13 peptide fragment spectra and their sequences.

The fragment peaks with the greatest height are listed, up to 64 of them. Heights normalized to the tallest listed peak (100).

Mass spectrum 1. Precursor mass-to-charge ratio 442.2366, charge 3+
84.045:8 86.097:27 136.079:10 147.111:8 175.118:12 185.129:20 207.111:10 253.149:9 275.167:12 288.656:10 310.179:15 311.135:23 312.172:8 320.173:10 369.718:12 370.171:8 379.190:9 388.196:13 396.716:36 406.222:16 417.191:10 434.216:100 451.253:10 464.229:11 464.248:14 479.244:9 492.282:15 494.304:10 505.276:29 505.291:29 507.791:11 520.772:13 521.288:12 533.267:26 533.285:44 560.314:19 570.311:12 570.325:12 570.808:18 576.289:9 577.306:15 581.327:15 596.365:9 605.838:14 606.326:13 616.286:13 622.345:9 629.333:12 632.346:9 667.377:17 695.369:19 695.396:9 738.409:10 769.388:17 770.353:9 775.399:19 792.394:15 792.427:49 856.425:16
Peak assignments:
- 147.11: y1+ +K
- 310.18: y2+ +Y
- 494.30: y4+ +AI
- 581.33: y5+ +S
- 695.37: y6+ +N
- 792.43: y7+ +P
- 396.72: y7++
- 320.17: b2+ +RY
- 434.22: b3+ +N
- 533.29: b4+ +V
- 775.40: y7-NH3+
- 388.20: y7-NH3++
- 576.29: y10-NH3++
- 417.19: b3-NH3+
- 406.22: a3+
- 505.29: a4+
- 185.13: internal AI
- 370.17: internal PNSA
- 86.10: imm. L/I
Best hit: RYNVPNSAIYK
Match confidence: 99%
Elemental formula: C60H93N17O17 | Cleavages seen: 8 of 10 | Source protein: Protein polybromo-1 (PBRM1, Q86U86) | Position in protein: 461-471

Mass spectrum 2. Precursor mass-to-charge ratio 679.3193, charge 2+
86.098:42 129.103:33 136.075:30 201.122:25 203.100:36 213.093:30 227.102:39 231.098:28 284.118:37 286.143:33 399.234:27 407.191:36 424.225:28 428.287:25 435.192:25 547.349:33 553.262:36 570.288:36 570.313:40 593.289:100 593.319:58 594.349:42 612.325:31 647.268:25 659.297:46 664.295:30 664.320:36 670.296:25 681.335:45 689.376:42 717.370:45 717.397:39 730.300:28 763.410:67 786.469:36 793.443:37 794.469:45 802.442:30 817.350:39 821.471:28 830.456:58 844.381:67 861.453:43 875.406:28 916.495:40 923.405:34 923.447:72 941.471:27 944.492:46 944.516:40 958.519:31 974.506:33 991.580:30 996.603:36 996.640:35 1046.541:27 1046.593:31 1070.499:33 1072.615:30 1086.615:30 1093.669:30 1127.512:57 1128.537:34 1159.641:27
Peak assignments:
- 763.41: y7+
- 923.45: y8+ +C[+57.0215]
- 1070.50: y9+ +F
- 1127.51: y10+ +G
- 231.10: b2+ +TE
- 435.19: b4+ +GF
- 844.38: b8-H2O+
- 203.10: a2+
- 407.19: a4+
- 670.30: parent-H2O++
- 86.10: imm. L/I
Best hit: TEGFC[+57.0215]GLPSFSR
Match confidence: 90%
Elemental formula: C59H88N16O19S | Cleavages seen: 4 of 11 | Source protein: Alpha-ketoglutarate-dependent dioxygenase alkB homolog 4 (ALKBH4, Q9NXW9) | Position in protein: 122-133

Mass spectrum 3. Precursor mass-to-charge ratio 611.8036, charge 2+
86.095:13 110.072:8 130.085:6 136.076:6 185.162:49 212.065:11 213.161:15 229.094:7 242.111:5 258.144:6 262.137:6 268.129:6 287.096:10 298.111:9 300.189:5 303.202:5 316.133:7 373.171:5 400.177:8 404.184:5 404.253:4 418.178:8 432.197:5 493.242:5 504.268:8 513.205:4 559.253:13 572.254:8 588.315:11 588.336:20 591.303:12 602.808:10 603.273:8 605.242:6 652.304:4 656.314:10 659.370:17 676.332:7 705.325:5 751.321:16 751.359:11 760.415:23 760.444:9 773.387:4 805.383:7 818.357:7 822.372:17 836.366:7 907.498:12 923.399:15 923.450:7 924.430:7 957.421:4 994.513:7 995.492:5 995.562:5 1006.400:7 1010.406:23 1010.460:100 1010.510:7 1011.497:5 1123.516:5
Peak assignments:
- 262.14: y2+ +DK
- 504.27: y4+ +LE
- 591.30: y5+ +S
- 751.32: y6+ +C[+57.0215]
- 822.37: y7+ +A
- 923.40: y8+ +T
- 1010.46: y9+ +S
- 1123.52: y10+ +I
- 213.16: b2+ +VI
- 300.19: b3+ +S
- 130.09: y1-NH3+
- 373.17: y3-H2O+
- 185.16: a2+
- 602.81: parent-H2O++
- 86.10: imm. L/I
Best hit: VISTAC[+57.0215]SLEDK
Match confidence: 99%
Elemental formula: C50H87N13O20S | Cleavages seen: 8 of 10 | Source protein: Quinone oxidoreductase-like protein 1 (CRYZL1, O95825) | Position in protein: 172-182

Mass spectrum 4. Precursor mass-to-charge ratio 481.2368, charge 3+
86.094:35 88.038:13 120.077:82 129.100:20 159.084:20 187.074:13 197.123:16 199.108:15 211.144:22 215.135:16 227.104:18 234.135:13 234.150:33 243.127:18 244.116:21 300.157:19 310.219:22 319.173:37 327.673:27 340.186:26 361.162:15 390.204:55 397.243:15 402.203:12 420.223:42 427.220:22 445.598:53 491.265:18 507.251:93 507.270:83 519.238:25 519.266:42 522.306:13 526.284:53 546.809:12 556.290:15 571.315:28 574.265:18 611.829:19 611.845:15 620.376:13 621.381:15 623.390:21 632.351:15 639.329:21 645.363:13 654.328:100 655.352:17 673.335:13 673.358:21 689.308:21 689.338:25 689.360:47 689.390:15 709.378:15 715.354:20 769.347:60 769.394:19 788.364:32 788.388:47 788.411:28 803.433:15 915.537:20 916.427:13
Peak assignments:
- 420.22: y3+ +WSK
- 507.25: y4+ +S
- 654.33: y5+ +F
- 769.35: y6+ +D
- 916.43: y7+ +F
- 397.24: b4+
- 526.28: b5+ +E
- 673.36: b6+ +F
- 788.39: b7+ +D
- 129.10: y1-H2O+
- 655.35: b6-H2O+
- 427.22: internal PLSE
- 689.31: internal PLSEFD
- 86.09: imm. L/I
- 88.04: imm. D
Best hit: VPLSEFDFSWSK
Match confidence: 99%
Elemental formula: C69H96N14O20 | Cleavages seen: 6 of 11 | Source protein: ATP-dependent RNA helicase DDX18 (DDX18, Q9NVP1) | Position in protein: 546-557

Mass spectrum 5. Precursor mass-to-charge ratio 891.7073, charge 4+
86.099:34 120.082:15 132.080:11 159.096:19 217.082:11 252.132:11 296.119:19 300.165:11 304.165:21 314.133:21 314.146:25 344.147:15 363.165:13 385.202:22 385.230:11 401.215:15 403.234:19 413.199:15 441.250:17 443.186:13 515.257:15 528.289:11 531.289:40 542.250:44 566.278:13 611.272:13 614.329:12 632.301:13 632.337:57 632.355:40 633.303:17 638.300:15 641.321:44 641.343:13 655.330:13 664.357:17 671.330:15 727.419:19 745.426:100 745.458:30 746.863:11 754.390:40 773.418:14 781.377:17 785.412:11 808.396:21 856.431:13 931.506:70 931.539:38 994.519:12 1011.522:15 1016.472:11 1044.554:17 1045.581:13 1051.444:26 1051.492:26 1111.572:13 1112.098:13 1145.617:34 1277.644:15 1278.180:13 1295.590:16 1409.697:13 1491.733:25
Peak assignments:
- 304.17: y2+ +ER
- 403.23: y3+ +V
- 531.29: y4+ +Q
- 632.34: y5+ +T
- 745.43: y6+ +L
- 931.51: y7+ +W
- 1145.62: y9+ +TL
- 1011.52: b10+
- 614.33: y5-H2O+
- 727.42: y6-H2O+
- 781.38: b8-H2O+
- 344.15: internal DVE
- 542.25: internal PTDVE
- 641.32: internal PTDVEV
- 671.33: internal PTETEI
- 86.10: imm. L/I
- 120.08: imm. F
Best hit: GSIPTDVEVLPTETEIHNEPFLTLWLTQVER
Match confidence: 90%
Elemental formula: C161H251N39O52 | Cleavages seen: 8 of 30 | Source protein: Proliferation marker protein Ki-67 (MKI67, P46013) | Position in protein: 424-454

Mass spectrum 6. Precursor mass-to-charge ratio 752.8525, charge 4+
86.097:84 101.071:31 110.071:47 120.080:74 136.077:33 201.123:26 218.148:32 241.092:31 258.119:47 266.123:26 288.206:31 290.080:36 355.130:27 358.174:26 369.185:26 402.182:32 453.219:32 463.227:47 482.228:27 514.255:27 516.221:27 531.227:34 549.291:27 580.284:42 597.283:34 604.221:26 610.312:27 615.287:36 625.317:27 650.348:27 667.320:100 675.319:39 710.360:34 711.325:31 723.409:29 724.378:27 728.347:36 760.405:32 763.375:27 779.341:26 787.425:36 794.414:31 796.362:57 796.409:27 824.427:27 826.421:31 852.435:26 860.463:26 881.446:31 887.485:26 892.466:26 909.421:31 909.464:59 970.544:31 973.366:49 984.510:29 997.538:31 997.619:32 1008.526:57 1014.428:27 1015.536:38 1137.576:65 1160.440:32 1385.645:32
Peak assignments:
- 218.15: y2+ +AK
- 463.23: y4+ +NM
- 610.31: y5+ +F
- 667.32: y6+ +G
- 796.36: y7+ +E
- 909.46: y8+ +L
- 1008.53: y9+ +V
- 1137.58: y10+ +E
- 728.35: b7+
- 779.34: y7-NH3+
- 710.36: b7-H2O+
- 711.33: b7-NH3+
- 824.43: b8-NH3+
- 881.45: b9-NH3+
- 201.12: a2+
- 86.10: imm. L/I
- 101.07: imm. Q
- 120.08: imm. F
Best hit: LDLNGNTLGEEGC[+57.0215]EQLQEVLEGFNMAK
Match confidence: 90%
Elemental formula: C126H202N34O47S2 | Cleavages seen: 9 of 26 | Source protein: Ran GTPase-activating protein 1 (RANGAP1, P46060) | Position in protein: 326-352

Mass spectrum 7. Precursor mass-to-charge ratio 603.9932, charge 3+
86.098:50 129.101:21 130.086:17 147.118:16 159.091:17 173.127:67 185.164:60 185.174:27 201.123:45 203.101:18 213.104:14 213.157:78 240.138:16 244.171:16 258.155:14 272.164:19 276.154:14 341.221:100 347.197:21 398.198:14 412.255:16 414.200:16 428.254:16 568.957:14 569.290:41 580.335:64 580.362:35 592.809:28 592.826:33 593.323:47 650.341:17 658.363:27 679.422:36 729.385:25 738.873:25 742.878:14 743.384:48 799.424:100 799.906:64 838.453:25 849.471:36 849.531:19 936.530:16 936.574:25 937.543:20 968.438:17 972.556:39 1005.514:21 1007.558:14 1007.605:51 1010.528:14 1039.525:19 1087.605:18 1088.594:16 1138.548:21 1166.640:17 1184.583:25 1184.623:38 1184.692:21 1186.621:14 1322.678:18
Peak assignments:
- 276.15: y2+ +EK
- 347.20: y3+ +A
- 972.56: y9+
- 1087.61: y10+ +D
- 1184.62: y11+ +P
- 592.81: y11++
- 650.34: y12++ +D
- 742.88: y14++ +AN
- 799.42: y15++ +L
- 213.16: b2+ +IV
- 838.45: b8+
- 130.09: y1-NH3+
- 428.25: y4-H2O+
- 1166.64: y11-H2O+
- 185.16: a2+
- 414.20: internal LAND
- 86.10: imm. L/I
Best hit: IVLANDPDADRLAVAEK
Match confidence: 90%
Elemental formula: C78H132N22O27 | Cleavages seen: 8 of 16 | Source protein: Phosphopentomutase (PGM2, Q96G03) | Position in protein: 317-333

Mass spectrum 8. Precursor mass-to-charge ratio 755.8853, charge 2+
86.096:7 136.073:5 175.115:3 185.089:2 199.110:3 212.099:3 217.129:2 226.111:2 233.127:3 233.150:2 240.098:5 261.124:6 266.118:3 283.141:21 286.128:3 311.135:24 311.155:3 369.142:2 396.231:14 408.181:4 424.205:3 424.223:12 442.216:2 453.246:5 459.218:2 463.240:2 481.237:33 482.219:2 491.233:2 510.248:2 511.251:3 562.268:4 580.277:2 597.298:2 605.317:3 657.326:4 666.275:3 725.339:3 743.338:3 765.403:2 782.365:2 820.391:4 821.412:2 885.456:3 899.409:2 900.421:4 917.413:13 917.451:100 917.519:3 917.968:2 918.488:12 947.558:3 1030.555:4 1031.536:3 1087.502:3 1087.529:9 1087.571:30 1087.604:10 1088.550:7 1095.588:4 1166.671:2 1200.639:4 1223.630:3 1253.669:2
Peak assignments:
- 657.33: y5+
- 820.39: y6+ +Y
- 917.45: y7+ +P
- 1030.56: y8+ +I
- 1087.57: y9+ +G
- 1200.64: y10+ +I
- 240.10: b3+ +[-17.0265]-QGA
- 311.14: b4+ +A
- 424.22: b5+ +I
- 481.24: b6+ +G
- 900.42: y7-NH3+
- 1253.67: y11-H2O+
- 212.10: a3+
- 283.14: a4+
- 453.25: a6+
- 233.13: internal PY-CO
- 261.12: internal PY
- 580.28: internal PYFTA
- 743.34: internal PYFTAY
- 86.10: imm. L/I
- 136.07: imm. Y
Best hit: [-17.0265]-QGAAIGIPYFTAYR
Match confidence: 99%
Elemental formula: C72H103N17O19 | Cleavages seen: 7 of 13 | Source protein: Quinone oxidoreductase (CRYZ, Q08257) | Position in protein: 125-138

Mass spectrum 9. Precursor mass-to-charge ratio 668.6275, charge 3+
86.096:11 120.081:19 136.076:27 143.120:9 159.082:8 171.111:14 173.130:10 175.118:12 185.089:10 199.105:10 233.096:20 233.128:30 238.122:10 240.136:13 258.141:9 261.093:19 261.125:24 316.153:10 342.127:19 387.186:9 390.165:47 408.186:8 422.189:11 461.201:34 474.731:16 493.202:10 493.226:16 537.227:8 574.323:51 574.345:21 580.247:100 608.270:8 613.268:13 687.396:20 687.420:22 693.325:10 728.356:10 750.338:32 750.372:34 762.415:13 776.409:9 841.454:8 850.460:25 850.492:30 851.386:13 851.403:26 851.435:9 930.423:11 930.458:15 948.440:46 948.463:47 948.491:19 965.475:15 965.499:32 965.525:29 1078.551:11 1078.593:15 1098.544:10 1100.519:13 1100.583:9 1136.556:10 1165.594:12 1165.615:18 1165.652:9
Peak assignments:
- 175.12: y1+ +R
- 422.19: y3+ +SC[+57.0215]
- 493.23: y4+ +A
- 580.25: y5+ +S
- 693.33: y6+ +I
- 851.40: y8+ +TG
- 948.46: y9+ +P
- 474.73: y9++
- 1136.56: y11+ +ST
- 750.34: y14++ +YEA
- 261.09: b2+ +EM
- 930.46: y9-H2O+
- 233.10: a2+
- 387.19: internal STPT
- 390.17: internal PYE
- 461.20: internal PYEA
- 86.10: imm. L/I
- 120.08: imm. F
- 136.08: imm. Y
Best hit: EMFPYEASTPTGISASC[+57.0215]R
Match confidence: 99%
Elemental formula: C85H130N22O30S2 | Cleavages seen: 10 of 17 | Source protein: Lamina-associated polypeptide 2, isoforms beta/gamma (TMPO, P42167) | Position in protein: 347-364

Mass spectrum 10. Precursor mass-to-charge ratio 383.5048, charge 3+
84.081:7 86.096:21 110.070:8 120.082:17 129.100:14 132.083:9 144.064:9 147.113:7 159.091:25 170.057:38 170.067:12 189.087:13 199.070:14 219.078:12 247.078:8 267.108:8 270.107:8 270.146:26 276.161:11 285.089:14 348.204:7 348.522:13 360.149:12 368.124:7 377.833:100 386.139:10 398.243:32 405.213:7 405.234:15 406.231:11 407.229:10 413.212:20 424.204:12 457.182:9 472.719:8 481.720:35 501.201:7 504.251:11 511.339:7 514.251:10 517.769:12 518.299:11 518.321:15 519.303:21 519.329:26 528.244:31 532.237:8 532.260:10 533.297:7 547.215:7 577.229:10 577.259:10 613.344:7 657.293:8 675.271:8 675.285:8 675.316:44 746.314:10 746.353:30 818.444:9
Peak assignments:
- 147.11: y1+ +K
- 276.16: y2+ +E
- 413.21: y3+ +H
- 528.24: y4+ +D
- 675.32: y5+ +F
- 746.35: y6+ +A
- 424.20: y7++ +T
- 481.72: y8++ +D
- 657.29: y5-H2O+
- 472.72: y8-H2O++
- 377.83: parent-NH3+++
- 84.08: imm. K-NH3
- 110.07: imm. H
- 120.08: imm. F
- 159.09: imm. W
Best hit: WDTAFDHEK
Match confidence: 99%
Elemental formula: C52H69N13O17 | Cleavages seen: 8 of 8 | Source protein: DNA mismatch repair protein Msh6 (MSH6, P52701) | Position in protein: 912-920

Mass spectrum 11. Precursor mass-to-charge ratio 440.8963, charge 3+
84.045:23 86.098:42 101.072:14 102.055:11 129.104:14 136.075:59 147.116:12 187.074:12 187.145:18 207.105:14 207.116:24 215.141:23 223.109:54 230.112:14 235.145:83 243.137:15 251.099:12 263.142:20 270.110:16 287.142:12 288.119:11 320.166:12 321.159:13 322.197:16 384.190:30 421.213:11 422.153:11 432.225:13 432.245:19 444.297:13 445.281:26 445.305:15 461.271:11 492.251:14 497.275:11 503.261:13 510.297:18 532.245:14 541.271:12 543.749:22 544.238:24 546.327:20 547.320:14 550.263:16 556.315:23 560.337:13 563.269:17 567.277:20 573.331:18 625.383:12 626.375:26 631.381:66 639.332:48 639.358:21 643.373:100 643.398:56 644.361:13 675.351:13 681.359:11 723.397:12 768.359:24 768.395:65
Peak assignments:
- 147.12: y1+ +K
- 445.28: y4+ +GQI
- 546.33: y5+ +T
- 643.37: y6+ +P
- 322.20: y6++
- 263.14: b2+ +YV
- 320.17: b3+ +G
- 550.26: b5+ +ET
- 129.10: y1-H2O+
- 625.38: y6-H2O+
- 532.25: b5-H2O+
- 235.15: a2+
- 384.19: internal QPTG
- 497.28: internal PTGQI
- 84.05: imm. E-H2O
- 86.10: imm. L/I
- 101.07: imm. Q
- 102.06: imm. E
- 136.08: imm. Y
Best hit: YVGETQPTGQIK
Match confidence: 90%
Elemental formula: C58H93N15O20 | Cleavages seen: 7 of 11 | Source protein: Deoxynucleoside triphosphate triphosphohydrolase SAMHD1 (SAMHD1, Q9Y3Z3) | Position in protein: 456-467

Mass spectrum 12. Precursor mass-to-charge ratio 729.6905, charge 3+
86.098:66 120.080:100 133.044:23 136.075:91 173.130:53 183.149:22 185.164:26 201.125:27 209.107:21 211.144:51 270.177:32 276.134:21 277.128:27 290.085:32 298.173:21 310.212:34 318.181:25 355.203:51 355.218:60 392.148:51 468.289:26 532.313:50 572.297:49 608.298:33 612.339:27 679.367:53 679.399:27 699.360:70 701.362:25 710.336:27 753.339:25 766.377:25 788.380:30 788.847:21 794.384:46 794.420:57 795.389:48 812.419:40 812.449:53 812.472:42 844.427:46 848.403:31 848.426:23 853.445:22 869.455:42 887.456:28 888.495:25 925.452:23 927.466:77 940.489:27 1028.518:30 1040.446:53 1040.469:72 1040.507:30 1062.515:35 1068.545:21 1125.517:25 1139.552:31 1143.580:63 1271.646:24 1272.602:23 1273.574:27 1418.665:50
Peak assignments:
- 532.31: y6+
- 679.37: y7+ +F
- 794.42: y8+ +D
- 925.45: y9+ +M
- 1040.47: y10+ +D
- 1139.55: y11+ +V
- 201.13: b2+ +SL
- 298.17: b3+ +P
- 173.13: a2+
- 270.18: a3+
- 310.21: internal PIV
- 392.15: internal FDE
- 86.10: imm. L/I
- 120.08: imm. F
Best hit: SLPIVFDEFVDMDFGTGAVK
Match confidence: 90%
Elemental formula: C101H151N21O31S | Cleavages seen: 8 of 19 | Source protein: Valine--tRNA ligase (VARS1, P26640) | Position in protein: 572-591

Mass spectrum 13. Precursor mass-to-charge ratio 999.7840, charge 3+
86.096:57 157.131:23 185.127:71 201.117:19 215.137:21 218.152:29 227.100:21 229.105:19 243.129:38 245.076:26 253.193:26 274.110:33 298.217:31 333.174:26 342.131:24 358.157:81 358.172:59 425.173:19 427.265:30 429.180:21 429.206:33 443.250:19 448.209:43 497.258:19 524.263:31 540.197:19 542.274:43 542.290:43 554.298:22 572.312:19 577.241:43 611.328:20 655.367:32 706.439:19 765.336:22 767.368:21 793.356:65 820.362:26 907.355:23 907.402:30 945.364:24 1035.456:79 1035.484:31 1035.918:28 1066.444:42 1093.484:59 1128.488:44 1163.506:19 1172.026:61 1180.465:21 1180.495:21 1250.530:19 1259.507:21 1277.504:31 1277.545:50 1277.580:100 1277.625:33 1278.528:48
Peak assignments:
- 218.15: y2+ +AK
- 333.17: y3+ +D
- 448.21: y4+ +D
- 577.24: y5+ +E
- 820.36: y7+ +GW
- 1180.50: y10+ +SWS
- 1277.55: y11+ +P
- 1035.46: y19++
- 1128.49: y21++ +AD
- 185.13: b2+ +LA
- 298.22: b3+ +L
- 542.27: b5+ +ED
- 655.37: b6+ +I
- 524.26: b5-H2O+
- 157.13: a2+
- 342.13: internal DPE
- 86.10: imm. L/I
Best hit: LALEDISADPEDTVGGHPSWSGWEDDAK
Match confidence: 90%
Elemental formula: C130H189N33O49 | Cleavages seen: 13 of 27 | Source protein: Testis development-related protein (TDRP, Q86YL5) | Position in protein: 114-141

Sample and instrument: Source species: Homo sapiens. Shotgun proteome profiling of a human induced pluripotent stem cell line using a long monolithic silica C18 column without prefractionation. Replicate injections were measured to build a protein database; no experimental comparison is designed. The sample was digested using trypsin. The mass spectrometer used for acquisition was TripleTOF 5600.